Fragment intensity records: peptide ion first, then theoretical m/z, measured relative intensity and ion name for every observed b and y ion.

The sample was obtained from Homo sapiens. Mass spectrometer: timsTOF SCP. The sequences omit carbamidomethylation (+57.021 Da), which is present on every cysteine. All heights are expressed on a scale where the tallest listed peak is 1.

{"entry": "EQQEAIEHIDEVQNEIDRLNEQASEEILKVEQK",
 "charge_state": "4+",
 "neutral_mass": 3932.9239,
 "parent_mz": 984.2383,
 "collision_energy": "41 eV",
 "x": [275.171,372.734,386.167,404.214,429.276,493.798,503.282,515.210,539.762,558.319,586.247,601.835,631.377,637.354,661.797,699.331,701.383,711.331,744.461,775.360,828.373,832.382,857.545,879.468,896.903,965.432,986.588,1010.958,1015.032,1071.574,1078.516,1115.631,1136.095,1193.116,1193.543,1202.663,1474.679,1549.713],
 "intensity": [0.543,0.733,0.529,0.419,1.000,0.552,0.448,0.657,0.771,0.319,0.548,0.647,0.229,0.467,0.647,0.200,0.338,0.448,0.343,0.476,0.448,0.557,0.581,0.619,0.438,0.486,0.524,0.319,0.529,0.357,0.291,0.314,0.428,0.562,0.443,0.381,0.348,0.119],
 "assignment": ["y2","y6++","b3","y3","y7++","y8++","y4","b4","b9++","y9++","b5","y10++","y5","y11++","b11++","b6","y12++","b12++","y6","b13++","b7","b14++","y7","y15++","b15++","b8","y8","b17++","y17++","y18++","b9","y9","y19++","y20++","b10","y10","b25++","b13"]}

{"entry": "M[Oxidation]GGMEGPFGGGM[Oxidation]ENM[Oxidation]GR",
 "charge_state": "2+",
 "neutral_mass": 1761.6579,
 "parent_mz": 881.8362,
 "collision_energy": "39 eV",
 "x": [393.126,522.169,579.190,622.261,823.311,883.340,1184.482],
 "intensity": [0.385,0.908,0.577,0.539,0.177,1.000,0.608],
 "assignment": ["b4","b5","b6","y5","b8","y8","y11"]}

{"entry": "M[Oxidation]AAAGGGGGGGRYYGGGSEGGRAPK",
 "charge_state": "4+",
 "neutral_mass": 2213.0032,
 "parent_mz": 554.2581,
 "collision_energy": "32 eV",
 "x": [219.080,290.117,293.177,315.203,401.214,429.725,458.236,486.746,528.325,568.278,585.347,649.810,650.280,714.389,784.882,801.421,813.393,841.903,858.443,870.414,898.925,915.464,927.435,962.954,972.486,998.473],
 "intensity": [0.851,0.597,1.000,0.532,0.487,0.760,0.831,0.740,0.565,0.604,0.818,0.825,0.532,0.597,0.747,0.520,0.571,0.065,0.403,0.604,0.493,0.578,0.721,0.526,0.247,0.578],
 "assignment": ["b2","b3","y6++","y3","y8++","y9++","y10++","y11++","y5","y12++","y6","y13++","b15++","y7","y16++","y8","y17++","y18++","y9","y19++","y20++","y10","y21++","y22++","y11","y23++"]}